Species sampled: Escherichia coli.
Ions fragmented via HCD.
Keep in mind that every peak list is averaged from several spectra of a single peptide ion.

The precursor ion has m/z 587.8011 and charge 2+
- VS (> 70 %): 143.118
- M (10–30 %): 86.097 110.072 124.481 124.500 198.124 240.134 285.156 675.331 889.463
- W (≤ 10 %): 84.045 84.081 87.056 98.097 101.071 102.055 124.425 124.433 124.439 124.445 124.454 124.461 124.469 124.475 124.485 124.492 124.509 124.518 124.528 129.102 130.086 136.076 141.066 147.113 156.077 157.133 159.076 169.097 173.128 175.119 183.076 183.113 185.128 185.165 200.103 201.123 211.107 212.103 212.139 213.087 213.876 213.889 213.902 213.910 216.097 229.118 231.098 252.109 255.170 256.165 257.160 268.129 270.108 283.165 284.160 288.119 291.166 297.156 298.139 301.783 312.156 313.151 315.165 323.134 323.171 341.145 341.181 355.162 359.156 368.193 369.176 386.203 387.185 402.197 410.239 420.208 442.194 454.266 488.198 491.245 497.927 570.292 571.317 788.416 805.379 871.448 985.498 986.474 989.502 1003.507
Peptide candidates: {"[+58.0055]-LNTLSPAEGSK": "almost certain, 99%"}
Mods: carboxymethylation on the N-terminus | Molecular formula: C49H83N13O20 | Taxon: Escherichia coli
Interpreted peaks:
m/z 84.045: imm. E-H2O
m/z 84.081: imm. K-NH3
m/z 86.097: imm. L/I
m/z 87.056: imm. N
m/z 102.055: imm. E
m/z 129.102: y1-H2O
m/z 130.086: y1-NH3
m/z 147.113: y1
m/z 268.129: b2-H2O
m/z 291.166: y3
m/z 298.139: int. PAE
m/z 355.162: int. PAEG
m/z 369.176: b3-H2O
m/z 387.185: b3
m/z 402.197: y4-H2O
m/z 420.208: y4
m/z 442.194: int. PAEGS
m/z 491.245: y5
m/z 675.331: y7
m/z 788.416: y8
m/z 871.448: y9-H2O
m/z 889.463: y9
m/z 985.498: y10-H2O
m/z 986.474: y10-NH3
m/z 1003.507: y10